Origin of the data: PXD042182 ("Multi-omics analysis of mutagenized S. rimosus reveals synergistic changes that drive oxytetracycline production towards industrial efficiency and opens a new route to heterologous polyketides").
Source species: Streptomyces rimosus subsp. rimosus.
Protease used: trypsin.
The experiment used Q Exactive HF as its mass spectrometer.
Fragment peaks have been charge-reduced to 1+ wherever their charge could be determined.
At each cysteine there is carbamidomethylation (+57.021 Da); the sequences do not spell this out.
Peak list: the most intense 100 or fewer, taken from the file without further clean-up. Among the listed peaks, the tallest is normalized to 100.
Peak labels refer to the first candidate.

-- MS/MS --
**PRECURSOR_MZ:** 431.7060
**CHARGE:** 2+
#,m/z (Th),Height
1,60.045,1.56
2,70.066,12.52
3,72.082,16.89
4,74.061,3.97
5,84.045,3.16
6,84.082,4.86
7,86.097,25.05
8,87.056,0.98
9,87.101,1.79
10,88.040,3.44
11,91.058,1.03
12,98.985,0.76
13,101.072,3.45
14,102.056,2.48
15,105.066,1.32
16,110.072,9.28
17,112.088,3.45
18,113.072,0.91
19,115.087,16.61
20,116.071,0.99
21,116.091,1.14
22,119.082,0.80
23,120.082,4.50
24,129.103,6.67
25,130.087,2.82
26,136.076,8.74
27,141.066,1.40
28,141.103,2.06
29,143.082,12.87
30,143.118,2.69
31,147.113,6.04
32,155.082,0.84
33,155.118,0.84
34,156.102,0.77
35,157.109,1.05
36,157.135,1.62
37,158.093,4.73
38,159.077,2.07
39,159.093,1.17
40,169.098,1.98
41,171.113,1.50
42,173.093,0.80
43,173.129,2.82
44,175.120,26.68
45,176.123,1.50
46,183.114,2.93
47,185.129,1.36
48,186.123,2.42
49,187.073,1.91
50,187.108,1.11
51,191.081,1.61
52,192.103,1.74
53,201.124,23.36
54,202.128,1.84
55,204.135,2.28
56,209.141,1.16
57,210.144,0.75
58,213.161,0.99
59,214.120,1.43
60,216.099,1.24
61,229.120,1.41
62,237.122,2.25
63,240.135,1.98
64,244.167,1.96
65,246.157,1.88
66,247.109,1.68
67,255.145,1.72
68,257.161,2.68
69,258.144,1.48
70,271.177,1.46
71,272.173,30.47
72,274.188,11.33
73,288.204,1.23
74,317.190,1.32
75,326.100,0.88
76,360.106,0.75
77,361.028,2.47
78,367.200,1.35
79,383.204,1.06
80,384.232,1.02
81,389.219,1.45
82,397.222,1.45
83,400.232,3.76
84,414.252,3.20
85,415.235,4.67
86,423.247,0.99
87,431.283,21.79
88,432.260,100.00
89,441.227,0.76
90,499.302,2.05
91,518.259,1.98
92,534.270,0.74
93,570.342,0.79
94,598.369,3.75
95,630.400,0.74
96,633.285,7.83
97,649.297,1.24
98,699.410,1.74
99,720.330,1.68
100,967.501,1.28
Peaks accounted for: y1+ +R (175.120); y2+ +P (272.173); y4+ +FD (534.270); y5+ +D (649.297); y6+ +A (720.330); b2+ +AA (143.082); b3+ +A (214.120); y1-H2O+ (157.109); y1-NH3+ (158.093); y2-NH3+ (255.145); a2+ (115.087); a3+ (186.123); imm P (70.066); imm D (88.040); imm R-NH3 (112.088); imm F (120.082); a2+ iso1 (116.091); y1+ iso1 (176.123)
Candidates:
1. AAADFDPR [very likely]
Theoretical neutral mass: 861.3981 Da
Intensity explained: 26%
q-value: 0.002
Protein's organism: Streptomyces rimosus
Precursor neutral mass: 861.397 Da